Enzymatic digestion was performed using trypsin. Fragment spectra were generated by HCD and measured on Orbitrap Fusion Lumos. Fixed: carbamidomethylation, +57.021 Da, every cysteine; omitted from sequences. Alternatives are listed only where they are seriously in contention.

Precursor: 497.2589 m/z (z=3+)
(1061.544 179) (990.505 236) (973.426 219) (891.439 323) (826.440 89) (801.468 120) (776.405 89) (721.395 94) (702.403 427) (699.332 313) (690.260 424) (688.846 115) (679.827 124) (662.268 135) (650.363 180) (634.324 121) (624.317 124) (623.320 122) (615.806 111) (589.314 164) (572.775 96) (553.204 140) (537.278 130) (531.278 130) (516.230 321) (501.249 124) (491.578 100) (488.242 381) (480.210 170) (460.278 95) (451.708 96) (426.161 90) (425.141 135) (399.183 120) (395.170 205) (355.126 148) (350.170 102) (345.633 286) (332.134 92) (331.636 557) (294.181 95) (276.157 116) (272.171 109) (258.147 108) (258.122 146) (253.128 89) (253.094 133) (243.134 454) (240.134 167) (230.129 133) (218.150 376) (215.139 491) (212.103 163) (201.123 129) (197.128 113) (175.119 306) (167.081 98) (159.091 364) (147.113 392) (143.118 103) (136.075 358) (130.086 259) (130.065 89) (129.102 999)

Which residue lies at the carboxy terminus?
K = lysine.

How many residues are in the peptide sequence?
The peptide has 12 residues.

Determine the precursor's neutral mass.
1488.755 Da, found by subtracting 1.00728 from the m/z and multiplying the difference by 3.

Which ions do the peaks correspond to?
ion	m/z
y1 +K	147.113
y6	776.405
y7 +D	891.439
y8 +V	990.505
y9 +A	1061.544
y9^2+	531.278
y10^2+ +W	624.317
y11^2+ +E	688.846
b2 +LE	243.134
y1-H2O	129.102
y1-NH3	130.086
y10-NH3^2+	615.806
y11-H2O^2+	679.827
a2	215.139
parent-NH3^3+	491.578
W immonium	159.091

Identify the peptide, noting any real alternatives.
LEWAVDDEEKKK
Probability correct: 0.99
Probably mixed in: DGHDQHVLELEAK/3 at m/z 497.58, with y2 218.150, b4 425.141, y4 460.278, b6 690.260, y6 702.403, y7 801.468